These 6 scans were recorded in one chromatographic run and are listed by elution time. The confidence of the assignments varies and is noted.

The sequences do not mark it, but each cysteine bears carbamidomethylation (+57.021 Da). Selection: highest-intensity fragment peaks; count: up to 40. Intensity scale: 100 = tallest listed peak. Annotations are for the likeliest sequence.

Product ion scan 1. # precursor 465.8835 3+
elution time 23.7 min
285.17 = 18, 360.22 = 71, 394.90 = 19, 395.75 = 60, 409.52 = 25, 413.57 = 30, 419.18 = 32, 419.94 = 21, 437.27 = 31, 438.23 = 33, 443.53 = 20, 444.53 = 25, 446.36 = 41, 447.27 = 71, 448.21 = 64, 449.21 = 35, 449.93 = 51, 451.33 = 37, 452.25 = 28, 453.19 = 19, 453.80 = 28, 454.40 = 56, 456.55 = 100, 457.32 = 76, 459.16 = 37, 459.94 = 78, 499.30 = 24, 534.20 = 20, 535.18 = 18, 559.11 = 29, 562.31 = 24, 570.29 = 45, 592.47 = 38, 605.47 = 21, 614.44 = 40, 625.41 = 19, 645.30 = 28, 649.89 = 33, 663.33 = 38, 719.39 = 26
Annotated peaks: nothing assigned
Assignment: not identified
Observed mass: 1394.629 Da

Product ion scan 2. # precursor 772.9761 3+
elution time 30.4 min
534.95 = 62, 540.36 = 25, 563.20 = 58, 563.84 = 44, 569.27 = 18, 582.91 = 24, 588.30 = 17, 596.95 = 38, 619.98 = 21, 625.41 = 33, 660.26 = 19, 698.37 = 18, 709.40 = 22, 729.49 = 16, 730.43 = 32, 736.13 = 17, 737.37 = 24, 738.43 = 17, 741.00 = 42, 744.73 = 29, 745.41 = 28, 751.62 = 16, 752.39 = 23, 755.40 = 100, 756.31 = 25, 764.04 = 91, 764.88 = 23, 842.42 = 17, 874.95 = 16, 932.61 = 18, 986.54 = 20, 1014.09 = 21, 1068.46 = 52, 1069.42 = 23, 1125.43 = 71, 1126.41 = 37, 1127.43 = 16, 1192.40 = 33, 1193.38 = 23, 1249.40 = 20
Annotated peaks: nothing assigned
Assignment: unassigned
Observed mass: 2315.906 Da

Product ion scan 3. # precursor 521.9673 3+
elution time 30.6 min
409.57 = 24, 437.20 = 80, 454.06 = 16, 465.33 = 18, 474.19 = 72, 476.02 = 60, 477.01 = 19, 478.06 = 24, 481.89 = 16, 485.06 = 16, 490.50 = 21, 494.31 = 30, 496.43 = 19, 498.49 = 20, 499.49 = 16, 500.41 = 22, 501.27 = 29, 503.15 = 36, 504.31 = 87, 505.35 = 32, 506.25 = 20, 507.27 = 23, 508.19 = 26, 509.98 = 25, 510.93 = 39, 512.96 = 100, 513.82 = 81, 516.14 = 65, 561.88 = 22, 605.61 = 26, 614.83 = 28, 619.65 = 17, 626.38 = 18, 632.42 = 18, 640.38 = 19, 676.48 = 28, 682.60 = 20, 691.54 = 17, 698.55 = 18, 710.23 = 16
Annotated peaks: nothing assigned
Assignment: none found
Observed mass: 1562.880 Da

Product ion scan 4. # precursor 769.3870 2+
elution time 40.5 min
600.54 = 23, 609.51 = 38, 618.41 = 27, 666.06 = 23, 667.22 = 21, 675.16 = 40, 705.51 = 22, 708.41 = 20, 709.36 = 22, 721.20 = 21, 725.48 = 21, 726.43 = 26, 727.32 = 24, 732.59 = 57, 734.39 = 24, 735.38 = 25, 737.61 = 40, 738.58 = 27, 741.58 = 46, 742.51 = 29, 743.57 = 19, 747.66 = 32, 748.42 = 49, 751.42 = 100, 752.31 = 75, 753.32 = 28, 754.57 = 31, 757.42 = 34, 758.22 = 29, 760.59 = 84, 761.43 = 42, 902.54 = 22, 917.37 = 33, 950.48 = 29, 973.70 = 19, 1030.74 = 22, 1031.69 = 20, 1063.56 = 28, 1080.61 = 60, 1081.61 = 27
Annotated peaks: nothing assigned
Assignment: not identified
Observed mass: 1536.759 Da

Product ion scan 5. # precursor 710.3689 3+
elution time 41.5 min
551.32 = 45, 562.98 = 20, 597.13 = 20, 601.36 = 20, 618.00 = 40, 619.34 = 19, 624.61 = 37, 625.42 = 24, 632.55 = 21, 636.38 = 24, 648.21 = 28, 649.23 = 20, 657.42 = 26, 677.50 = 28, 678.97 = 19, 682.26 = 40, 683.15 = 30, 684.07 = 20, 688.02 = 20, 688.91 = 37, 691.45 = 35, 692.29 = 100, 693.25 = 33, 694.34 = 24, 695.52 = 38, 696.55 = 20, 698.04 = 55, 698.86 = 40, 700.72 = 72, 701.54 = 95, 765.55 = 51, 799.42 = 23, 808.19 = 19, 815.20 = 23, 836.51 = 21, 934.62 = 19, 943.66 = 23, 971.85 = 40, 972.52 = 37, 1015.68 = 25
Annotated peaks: nothing assigned
Assignment: unknown
Observed mass: 2128.085 Da

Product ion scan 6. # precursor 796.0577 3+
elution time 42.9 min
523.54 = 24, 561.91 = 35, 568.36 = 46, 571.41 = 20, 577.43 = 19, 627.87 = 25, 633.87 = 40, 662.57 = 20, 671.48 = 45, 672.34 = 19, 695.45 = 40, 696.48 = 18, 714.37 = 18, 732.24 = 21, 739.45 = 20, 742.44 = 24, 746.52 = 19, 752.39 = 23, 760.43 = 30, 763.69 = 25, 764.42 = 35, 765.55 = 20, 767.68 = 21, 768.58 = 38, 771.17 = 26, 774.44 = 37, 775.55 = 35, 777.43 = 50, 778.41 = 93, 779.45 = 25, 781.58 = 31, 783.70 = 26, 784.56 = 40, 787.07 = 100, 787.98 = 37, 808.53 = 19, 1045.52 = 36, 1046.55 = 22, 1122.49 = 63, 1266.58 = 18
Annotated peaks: nothing assigned
Assignment: unidentified
Observed mass: 2385.151 Da

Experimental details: Sample details: run type: standard; material: synthetic tryptic peptide pool. How were the spectra acquired? On Orbitrap Fusion ETD, using CID. Fragment m/z values are accurate only to about 0.5. Sample: chemically synthesised peptides.